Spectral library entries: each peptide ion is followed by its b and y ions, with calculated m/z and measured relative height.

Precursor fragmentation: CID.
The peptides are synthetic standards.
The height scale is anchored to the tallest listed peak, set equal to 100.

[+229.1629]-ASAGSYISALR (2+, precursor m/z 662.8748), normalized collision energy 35
Mz 288.20 Int 6 [y(2)]
Mz 301.21 Int 50 [b(1)]
Mz 359.24 Int 25 [y(3)]
Mz 361.71 Int 1 [y(6)^2]
Mz 388.24 Int 43 [b(2)]
Mz 433.74 Int 7 [y(8)^2]
Mz 446.27 Int 16 [y(4)]
Mz 459.28 Int 41 [b(3)]
Mz 469.26 Int 8 [y(9)^2]
Mz 516.30 Int 35 [b(4)]
Mz 559.36 Int 25 [y(5)]
Mz 603.33 Int 48 [b(5)]
Mz 722.42 Int 11 [y(6)]
Mz 766.39 Int 91 [b(6)]
Mz 809.45 Int 67 [y(7)]
Mz 866.47 Int 38 [y(8)]
Mz 879.48 Int 90 [b(7)]
Mz 937.51 Int 53 [y(9)]
Mz 966.51 Int 52 [b(8)]
Mz 1024.54 Int 100 [y(10)]
Mz 1037.55 Int 56 [b(9)]
Mz 1150.63 Int 88 [b(10)]

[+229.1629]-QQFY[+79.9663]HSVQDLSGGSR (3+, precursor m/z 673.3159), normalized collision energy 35
Mz 262.15 Int 1 [y(2)]
Mz 288.66 Int 4 [y(6)^2]
Mz 319.17 Int 4 [y(3)]
Mz 346.17 Int 1 [y(7)^2]
Mz 358.23 Int 9 [b(1)]
Mz 376.19 Int 33 [y(4)]
Mz 410.20 Int 1 [y(8)^2]
Mz 459.74 Int 4 [y(9)^2]
Mz 463.23 Int 32 [y(5)]
Mz 486.29 Int 11 [b(2)]
Mz 503.25 Int 4 [y(10)^2]
Mz 507.23 Int 54 [b(5)^2]
Mz 550.74 Int 50 [b(6)^2]
Mz 571.78 Int 19 [y(11)^2]
Mz 576.31 Int 64 [y(6)]
Mz 600.28 Int 47 [b(7)^2]
Mz 633.36 Int 43 [b(3)]
Mz 664.31 Int 66 [b(8)^2]
Mz 691.34 Int 41 [y(7)]
Mz 693.30 Int 7 [y(12)^2]
Mz 721.82 Int 100 [b(9)^2]
Mz 766.83 Int 7 [y(13)^2]
Mz 778.36 Int 15 [b(10)^2]
Mz 819.40 Int 77 [y(8)]
Mz 821.88 Int 13 [b(11)^2]
Mz 830.86 Int 6 [y(14)^2]
Mz 850.39 Int 4 [b(12)^2]
Mz 876.39 Int 34 [b(4)]
Mz 878.90 Int 7 [b(13)^2]
Mz 918.46 Int 35 [y(9)]
Mz 922.41 Int 13 [b(14)^2]
Mz 1005.50 Int 36 [y(10)]
Mz 1013.44 Int 8 [b(5)]
Mz 1100.48 Int 2 [b(6)]
Mz 1142.55 Int 4 [y(11)]
Mz 1199.54 Int 3 [b(7)]

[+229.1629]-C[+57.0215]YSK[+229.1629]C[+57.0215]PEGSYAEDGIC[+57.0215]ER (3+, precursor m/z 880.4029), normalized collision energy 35
Mz 390.20 Int 4 [b(1)]
Mz 464.19 Int 2 [y(3)]
Mz 499.28 Int 5 [b(4)^2]
Mz 553.26 Int 3 [b(2)]
Mz 577.28 Int 1 [y(4)]
Mz 579.30 Int 16 [b(5)^2]
Mz 627.82 Int 2 [b(6)^2]
Mz 628.76 Int 1 [y(11)^2]
Mz 634.30 Int 69 [y(5)]
Mz 640.30 Int 3 [b(3)]
Mz 692.34 Int 34 [b(7)^2]
Mz 693.29 Int 7 [y(12)^2]
Mz 720.85 Int 6 [b(8)^2]
Mz 741.81 Int 2 [y(13)^2]
Mz 749.32 Int 10 [y(6)]
Mz 764.37 Int 14 [b(9)^2]
Mz 821.83 Int 3 [y(14)^2]
Mz 845.90 Int 14 [b(10)^2]
Mz 945.94 Int 19 [b(12)^2]
Mz 949.40 Int 6 [y(8)]
Mz 997.55 Int 3 [b(4)]
Mz 1000.46 Int 3 [y(15)^2]
Mz 1003.46 Int 100 [b(13)^2]
Mz 1031.97 Int 14 [b(14)^2]
Mz 1043.97 Int 6 [y(16)^2]
Mz 1088.51 Int 8 [b(15)^2]
Mz 1112.47 Int 4 [y(9)]
Mz 1125.50 Int 10 [y(17)^2]
Mz 1157.58 Int 3 [b(5)]
Mz 1168.52 Int 2 [b(16)^2]
Mz 1199.50 Int 3 [y(10)]
Mz 1233.04 Int 8 [b(17)^2]
Mz 1256.52 Int 14 [y(11)]
Mz 1383.68 Int 1 [b(7)]
Mz 1385.56 Int 1 [y(12)]
Mz 1482.62 Int 7 [y(13)]
Mz 1642.65 Int 1 [y(14)]

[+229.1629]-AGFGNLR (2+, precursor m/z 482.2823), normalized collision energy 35
Mz 175.12 Int 48 [y(1)]
Mz 230.14 Int 33 [y(4)^2]
Mz 288.20 Int 4 [y(2)]
Mz 301.21 Int 22 [b(1)]
Mz 358.23 Int 15 [b(2)]
Mz 402.25 Int 2 [y(3)]
Mz 459.27 Int 15 [y(4)]
Mz 505.30 Int 33 [b(3)]
Mz 562.32 Int 19 [b(4)]
Mz 606.34 Int 9 [y(5)]
Mz 663.36 Int 34 [y(6)]
Mz 676.36 Int 100 [b(5)]
Mz 789.45 Int 66 [b(6)]

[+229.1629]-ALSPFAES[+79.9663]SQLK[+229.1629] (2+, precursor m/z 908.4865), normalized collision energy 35
Mz 301.21 Int 19 [b(1)]
Mz 376.28 Int 100 [y(1)]
Mz 414.29 Int 35 [b(2)]
Mz 489.36 Int 35 [y(2)]
Mz 501.32 Int 69 [b(3)]
Mz 598.38 Int 12 [b(4)]
Mz 609.80 Int 12 [y(8)^2]
Mz 617.42 Int 19 [y(3)]
Mz 658.33 Int 19 [y(9)^2]
Mz 701.84 Int 19 [y(10)^2]
Mz 704.45 Int 65 [y(4)]
Mz 745.44 Int 65 [b(5)]
Mz 758.39 Int 15 [y(11)^2]
Mz 816.48 Int 92 [b(6)]
Mz 871.45 Int 88 [y(5)]
Mz 945.52 Int 38 [b(7)]
Mz 1000.49 Int 8 [y(6)]
Mz 1071.53 Int 15 [y(7)]
Mz 1112.52 Int 4 [b(8)]
Mz 1199.55 Int 12 [b(9)]
Mz 1218.60 Int 42 [y(8)]
Mz 1315.65 Int 31 [y(9)]
Mz 1327.61 Int 15 [b(10)]
Mz 1402.68 Int 12 [y(10)]
Mz 1440.70 Int 19 [b(11)]
Mz 1515.77 Int 8 [y(11)]

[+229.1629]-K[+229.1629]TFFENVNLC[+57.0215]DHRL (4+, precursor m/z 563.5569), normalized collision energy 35
Mz 213.13 Int 4 [y(3)^2]
Mz 270.65 Int 2 [y(4)^2]
Mz 288.20 Int 3 [y(2)]
Mz 294.22 Int 2 [b(1)^2]
Mz 342.84 Int 1 [y(8)^3]
Mz 344.74 Int 3 [b(2)^2]
Mz 350.66 Int 5 [y(5)^2]
Mz 407.21 Int 8 [y(6)^2]
Mz 418.28 Int 9 [b(3)^2]
Mz 425.26 Int 19 [y(3)]
Mz 464.23 Int 8 [y(7)^2]
Mz 472.89 Int 1 [y(11)^3]
Mz 491.81 Int 19 [b(4)^2]
Mz 513.76 Int 6 [y(8)^2]
Mz 521.92 Int 3 [y(12)^3]
Mz 540.29 Int 16 [y(4)]
Mz 556.33 Int 14 [b(5)^2]
Mz 587.43 Int 2 [b(1)]
Mz 613.35 Int 100 [b(6)^2]
Mz 635.30 Int 1 [y(10)^2]
Mz 655.34 Int 2 [b(12)^3]
Mz 662.89 Int 55 [b(7)^2]
Mz 700.32 Int 37 [y(5)]
Mz 708.84 Int 11 [y(11)^2]
Mz 719.91 Int 68 [b(8)^2]
Mz 776.45 Int 14 [b(9)^2]
Mz 813.40 Int 11 [y(6)]
Mz 913.98 Int 3 [b(11)^2]
Mz 927.45 Int 9 [y(7)]

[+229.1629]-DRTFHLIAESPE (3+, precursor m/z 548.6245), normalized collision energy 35
Mz 245.11 Int 19 [y(2)]
Mz 332.15 Int 5 [y(3)]
Mz 461.19 Int 7 [y(4)]
Mz 500.28 Int 8 [b(6)^2]
Mz 501.30 Int 2 [b(2)]
Mz 532.22 Int 2 [y(5)]
Mz 556.82 Int 4 [b(7)^2]
Mz 592.34 Int 6 [b(8)^2]
Mz 656.86 Int 27 [b(9)^2]
Mz 700.38 Int 100 [b(10)^2]

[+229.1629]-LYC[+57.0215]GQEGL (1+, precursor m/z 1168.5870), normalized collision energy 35
Mz 343.25 Int 5 [b(1)]
Mz 506.32 Int 17 [b(2)]
Mz 663.28 Int 2 [y(6)]
Mz 666.35 Int 17 [b(3)]
Mz 723.37 Int 12 [b(4)]
Mz 826.34 Int 7 [y(7)]
Mz 851.43 Int 45 [b(5)]
Mz 980.47 Int 100 [b(6)]
Mz 1037.49 Int 43 [b(7)]

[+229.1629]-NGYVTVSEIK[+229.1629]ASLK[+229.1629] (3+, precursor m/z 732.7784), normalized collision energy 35
Mz 288.70 Int 3 [y(3)^2]
Mz 344.21 Int 15 [b(1)]
Mz 376.28 Int 97 [y(1)]
Mz 401.23 Int 12 [b(2)]
Mz 489.36 Int 36 [y(2)]
Mz 502.85 Int 21 [y(5)^2]
Mz 559.39 Int 91 [y(6)^2]
Mz 564.30 Int 52 [b(3)]
Mz 576.39 Int 82 [y(3)]
Mz 623.91 Int 39 [y(7)^2]
Mz 647.43 Int 82 [y(4)]
Mz 663.37 Int 42 [b(4)]
Mz 667.43 Int 67 [y(8)^2]
Mz 716.96 Int 79 [y(9)^2]
Mz 764.41 Int 30 [b(5)]
Mz 767.48 Int 61 [y(10)^2]
Mz 775.45 Int 100 [b(10)^2]
Mz 810.97 Int 45 [b(11)^2]
Mz 817.02 Int 61 [y(11)^2]
Mz 854.49 Int 61 [b(12)^2]
Mz 863.48 Int 42 [b(6)]
Mz 898.55 Int 15 [y(12)^2]
Mz 911.03 Int 48 [b(13)^2]
Mz 927.06 Int 39 [y(13)^2]
Mz 950.51 Int 12 [b(7)]
Mz 1004.69 Int 36 [y(5)]
Mz 1079.56 Int 33 [b(8)]
Mz 1117.77 Int 6 [y(6)]
Mz 1192.64 Int 18 [b(9)]
Mz 1246.81 Int 3 [y(7)]
Mz 1333.85 Int 9 [y(8)]
Mz 1533.96 Int 3 [y(10)]

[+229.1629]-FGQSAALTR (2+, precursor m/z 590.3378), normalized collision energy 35
Mz 175.12 Int 15 [y(1)]
Mz 230.65 Int 46 [y(4)^2]
Mz 276.17 Int 6 [y(2)]
Mz 373.71 Int 1 [y(7)^2]
Mz 377.24 Int 33 [b(1)]
Mz 389.25 Int 5 [y(3)]
Mz 434.26 Int 14 [b(2)]
Mz 460.29 Int 8 [y(4)]
Mz 531.32 Int 12 [y(5)]
Mz 562.32 Int 23 [b(3)]
Mz 618.36 Int 23 [y(6)]
Mz 649.35 Int 21 [b(4)]
Mz 720.39 Int 48 [b(5)]
Mz 746.42 Int 13 [y(7)]
Mz 791.42 Int 100 [b(6)]
Mz 803.44 Int 88 [y(8)]
Mz 904.51 Int 68 [b(7)]
Mz 1005.56 Int 46 [b(8)]

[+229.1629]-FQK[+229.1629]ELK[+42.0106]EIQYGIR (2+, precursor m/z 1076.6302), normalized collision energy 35
Mz 345.22 Int 7 [y(3)]
Mz 377.24 Int 13 [b(1)]
Mz 505.30 Int 15 [b(2)]
Mz 508.29 Int 16 [y(4)]
Mz 636.35 Int 23 [y(5)]
Mz 637.90 Int 31 [b(6)^2]
Mz 702.42 Int 98 [b(7)^2]
Mz 749.43 Int 88 [y(6)]
Mz 758.96 Int 61 [b(8)^2]
Mz 822.99 Int 100 [b(9)^2]
Mz 824.49 Int 31 [y(11)^2]
Mz 862.56 Int 37 [b(3)]
Mz 878.47 Int 38 [y(7)]
Mz 888.51 Int 59 [y(12)^2]
Mz 904.52 Int 36 [b(10)^2]
Mz 933.03 Int 78 [b(11)^2]
Mz 989.57 Int 53 [b(12)^2]
Mz 991.60 Int 86 [b(4)]
Mz 1048.58 Int 43 [y(8)]
Mz 1104.68 Int 29 [b(5)]
Mz 1161.66 Int 64 [y(9)]
Mz 1274.79 Int 53 [b(6)]
Mz 1290.71 Int 37 [y(10)]
Mz 1403.83 Int 79 [b(7)]
Mz 1516.91 Int 32 [b(8)]
Mz 1644.97 Int 21 [b(9)]
Mz 1647.96 Int 15 [y(11)]
Mz 1776.02 Int 11 [y(12)]
Mz 1808.04 Int 8 [b(10)]
Mz 1865.06 Int 7 [b(11)]
Mz 1978.14 Int 24 [b(12)]

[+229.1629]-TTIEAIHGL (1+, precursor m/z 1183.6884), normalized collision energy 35
Mz 432.27 Int 3 [b(2)]
Mz 545.35 Int 7 [b(3)]
Mz 639.35 Int 2 [y(6)]
Mz 674.39 Int 30 [b(4)]
Mz 745.43 Int 70 [b(5)]
Mz 752.43 Int 1 [y(7)]
Mz 853.48 Int 3 [y(8)]
Mz 858.51 Int 100 [b(6)]
Mz 995.57 Int 55 [b(7)]
Mz 1052.59 Int 25 [b(8)]

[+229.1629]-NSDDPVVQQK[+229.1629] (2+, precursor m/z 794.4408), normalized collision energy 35
Mz 344.21 Int 3 [b(1)]
Mz 376.28 Int 7 [y(1)]
Mz 431.25 Int 2 [b(2)]
Mz 504.33 Int 6 [y(2)]
Mz 546.27 Int 32 [b(3)]
Mz 632.39 Int 12 [y(3)]
Mz 661.30 Int 100 [b(4)]
Mz 731.46 Int 8 [y(4)]
Mz 758.35 Int 3 [b(5)]
Mz 830.53 Int 1 [y(5)]
Mz 857.42 Int 6 [b(6)]
Mz 927.58 Int 96 [y(6)]
Mz 956.49 Int 8 [b(7)]
Mz 1042.61 Int 23 [y(7)]
Mz 1084.55 Int 4 [b(8)]
Mz 1157.64 Int 3 [y(8)]
Mz 1212.61 Int 3 [b(9)]
Mz 1244.67 Int 3 [y(9)]